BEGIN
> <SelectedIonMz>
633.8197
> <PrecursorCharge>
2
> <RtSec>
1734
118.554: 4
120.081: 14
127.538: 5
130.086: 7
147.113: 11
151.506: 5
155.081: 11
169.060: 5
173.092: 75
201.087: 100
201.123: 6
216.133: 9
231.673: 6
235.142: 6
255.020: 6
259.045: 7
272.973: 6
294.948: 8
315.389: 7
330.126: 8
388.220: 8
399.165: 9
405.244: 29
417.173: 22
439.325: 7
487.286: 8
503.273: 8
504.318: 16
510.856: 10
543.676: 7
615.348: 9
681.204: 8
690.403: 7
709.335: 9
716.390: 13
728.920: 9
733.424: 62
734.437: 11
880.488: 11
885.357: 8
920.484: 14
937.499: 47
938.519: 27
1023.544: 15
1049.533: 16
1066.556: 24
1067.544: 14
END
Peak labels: 120.081 (imm F), 130.086 (y1-NH3), 147.113 (y1), 173.092 (a2), 201.087 (b2), 201.123 (internal VT), 330.126 (b3), 615.348 (y5-NH3), 716.390 (y6-NH3), 733.424 (y6), 880.488 (y7), 920.484 (y8-NH3), 937.499 (y8), 1049.533 (y9-NH3), 1066.556 (y9)
Peptide matches:
#1 AEEGFTQ(+0.98)VTRK | low, 55%
#2 AEEGFTQVTR(+0.98)K | low, 40%
Localization is not certain.
Protein: RNA-binding protein PNO1 (PNO1, Q9NRX1) | Position in protein: 12-22

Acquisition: The sample comes from Homo sapiens. Proteolysis: trypsin. The technique used to fragment the peptides was HCD.